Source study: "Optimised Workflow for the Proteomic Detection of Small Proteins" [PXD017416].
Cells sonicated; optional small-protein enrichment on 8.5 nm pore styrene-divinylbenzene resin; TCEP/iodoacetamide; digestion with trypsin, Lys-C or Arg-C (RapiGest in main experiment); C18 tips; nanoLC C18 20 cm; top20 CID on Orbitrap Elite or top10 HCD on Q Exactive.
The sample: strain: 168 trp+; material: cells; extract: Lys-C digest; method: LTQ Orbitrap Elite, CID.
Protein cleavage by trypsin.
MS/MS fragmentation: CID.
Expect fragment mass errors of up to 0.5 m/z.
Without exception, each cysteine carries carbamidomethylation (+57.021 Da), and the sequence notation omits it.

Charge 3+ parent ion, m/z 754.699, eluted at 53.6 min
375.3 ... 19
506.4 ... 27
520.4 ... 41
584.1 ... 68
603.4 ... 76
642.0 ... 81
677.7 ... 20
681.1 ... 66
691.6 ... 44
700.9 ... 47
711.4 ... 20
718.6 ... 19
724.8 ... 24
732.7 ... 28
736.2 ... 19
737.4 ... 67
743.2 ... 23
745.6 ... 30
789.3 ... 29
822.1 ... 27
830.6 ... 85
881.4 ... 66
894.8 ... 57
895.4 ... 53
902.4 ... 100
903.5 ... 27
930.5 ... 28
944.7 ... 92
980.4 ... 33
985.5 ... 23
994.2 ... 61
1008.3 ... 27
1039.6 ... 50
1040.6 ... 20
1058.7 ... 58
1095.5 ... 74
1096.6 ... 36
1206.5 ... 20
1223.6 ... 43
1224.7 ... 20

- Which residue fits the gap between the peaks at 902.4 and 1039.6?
  The gap is 137.2, which matches histidine (H), residue mass 137.1.

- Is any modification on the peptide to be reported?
  No, there is none to report.

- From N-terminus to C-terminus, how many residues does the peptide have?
  Residues: 20.

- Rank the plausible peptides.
  1. CSAGSRAVIHQDVYDEVVEK - firm

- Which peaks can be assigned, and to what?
  y3 at 375.3, b10²⁺ at 520.4, b11²⁺ at 584.1, y5 at 603.4, b12²⁺ at 642.0, y11²⁺ at 681.1, b13²⁺ at 691.6, y12²⁺ at 737.4, b8 at 789.3, b15²⁺ at 830.6, y7 at 881.4, b16²⁺ at 894.8, b9 at 902.4, b9+i at 903.5, b17²⁺ at 944.7, y8 at 980.4, b18²⁺ at 994.2, y18²⁺ at 1008.3, b10 at 1039.6, b10+i at 1040.6, b19²⁺ at 1058.7, y9 at 1095.5, y9+i at 1096.6, y10-NH3 at 1206.5, y10 at 1223.6, y10+i at 1224.7